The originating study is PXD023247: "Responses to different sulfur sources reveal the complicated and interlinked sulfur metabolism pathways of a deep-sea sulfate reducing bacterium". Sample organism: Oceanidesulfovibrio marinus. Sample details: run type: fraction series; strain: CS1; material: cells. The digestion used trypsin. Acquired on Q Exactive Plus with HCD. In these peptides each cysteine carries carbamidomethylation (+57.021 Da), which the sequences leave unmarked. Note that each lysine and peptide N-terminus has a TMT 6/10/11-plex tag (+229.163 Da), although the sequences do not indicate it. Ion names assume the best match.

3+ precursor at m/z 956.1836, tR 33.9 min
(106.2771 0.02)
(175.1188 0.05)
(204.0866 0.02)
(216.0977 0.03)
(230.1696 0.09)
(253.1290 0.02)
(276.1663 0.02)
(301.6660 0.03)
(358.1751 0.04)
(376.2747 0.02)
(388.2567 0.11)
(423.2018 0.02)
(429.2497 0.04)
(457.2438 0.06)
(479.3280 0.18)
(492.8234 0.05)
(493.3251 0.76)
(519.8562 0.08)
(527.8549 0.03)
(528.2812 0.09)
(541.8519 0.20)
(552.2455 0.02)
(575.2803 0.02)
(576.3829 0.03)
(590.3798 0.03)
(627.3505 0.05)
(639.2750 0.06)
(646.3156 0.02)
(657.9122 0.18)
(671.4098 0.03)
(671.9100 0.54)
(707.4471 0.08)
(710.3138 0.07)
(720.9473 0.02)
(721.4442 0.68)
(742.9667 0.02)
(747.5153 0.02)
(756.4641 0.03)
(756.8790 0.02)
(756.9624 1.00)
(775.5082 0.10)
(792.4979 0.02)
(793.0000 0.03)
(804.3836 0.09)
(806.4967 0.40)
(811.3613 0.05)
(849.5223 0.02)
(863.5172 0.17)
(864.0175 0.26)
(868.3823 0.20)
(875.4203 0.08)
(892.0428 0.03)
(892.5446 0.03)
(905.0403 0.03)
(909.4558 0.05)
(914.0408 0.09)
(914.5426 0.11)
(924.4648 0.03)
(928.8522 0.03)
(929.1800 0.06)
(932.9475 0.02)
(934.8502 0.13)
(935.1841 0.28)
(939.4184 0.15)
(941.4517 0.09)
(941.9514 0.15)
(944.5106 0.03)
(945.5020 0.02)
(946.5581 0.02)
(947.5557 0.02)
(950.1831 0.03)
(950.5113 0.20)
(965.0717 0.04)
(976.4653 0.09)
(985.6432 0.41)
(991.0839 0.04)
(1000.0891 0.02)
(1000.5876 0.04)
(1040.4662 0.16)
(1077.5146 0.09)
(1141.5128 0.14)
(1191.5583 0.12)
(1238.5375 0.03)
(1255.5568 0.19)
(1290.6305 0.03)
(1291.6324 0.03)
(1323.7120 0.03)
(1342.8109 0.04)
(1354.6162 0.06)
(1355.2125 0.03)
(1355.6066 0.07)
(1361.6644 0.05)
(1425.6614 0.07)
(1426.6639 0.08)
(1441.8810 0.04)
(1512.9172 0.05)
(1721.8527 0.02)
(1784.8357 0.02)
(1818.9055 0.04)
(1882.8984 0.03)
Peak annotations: 175.12 y1, 276.17 y2, 423.20 y3, 552.25 y4, 639.28 y5, 710.31 y6, 811.36 y7, 868.38 y8, 939.42 y9, 1040.47 y10, 1141.51 y11, 1255.56 y12, 1354.62 y13, 1425.66 y14, 1784.84 y17, 941.45 y18(2+), 775.51 b3, 388.26 b3(2+), 985.64 b5, 493.33 b5(2+), 541.85 b6(2+), 590.38 b7(2+), 1342.81 b8, 671.91 b8(2+), 1441.88 b9, 721.44 b9(2+), 1512.92 b10, 756.96 b10(2+), 806.50 b11(2+), 863.52 b12(2+), 914.04 b13(2+), 1000.09 b15(2+), 575.28 y5-CH4SO, 646.32 y6-CH4SO, 804.38 y8-CH4SO, 875.42 y9-CH4SO, 976.47 y10-CH4SO, 1077.51 y11-CH4SO, 1191.56 y12-CH4SO, 1238.54 y12-NH3, 1290.63 y13-CH4SO, 1361.66 y14-CH4SO, 909.46 y18-CH4SO(2+), 932.95 y18-NH3(2+), 905.04 b13-H2O(2+), 991.08 b15-H2O(2+), 747.52 a3, 934.85 prec-CH4SO(3+), 950.18 prec-H2O(3+), 950.51 prec-NH3(3+), 216.10 int NT, 358.18 int PPY, 457.24 int PPYV, 528.28 int PPYVA, 627.35 int PPYVAV, 230.17 cleaved tag, 864.02 b12(2+) isotope, 914.54 b13(2+) isotope, 935.18 prec-CH4SO(3+) isotope, 941.95 y18(2+) isotope, 1000.59 b15(2+) isotope, 1291.63 y13-CH4SO isotope, 1426.66 y14 isotope
First choice: STKPLPPYVAVNTTAGTASEM[+15.9949]TR - almost certain, 99%
Modifications: oxidation on M21 | Elemental formula: C119[13C]8H210N30[15N]2O40S | Calculated mass: 2865.5312 Da | Bonds covered: 19 of 22 | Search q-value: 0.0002 | Organism: Oceanidesulfovibrio marinus | Residues whose order the peaks leave open: S1-K3, P4-L5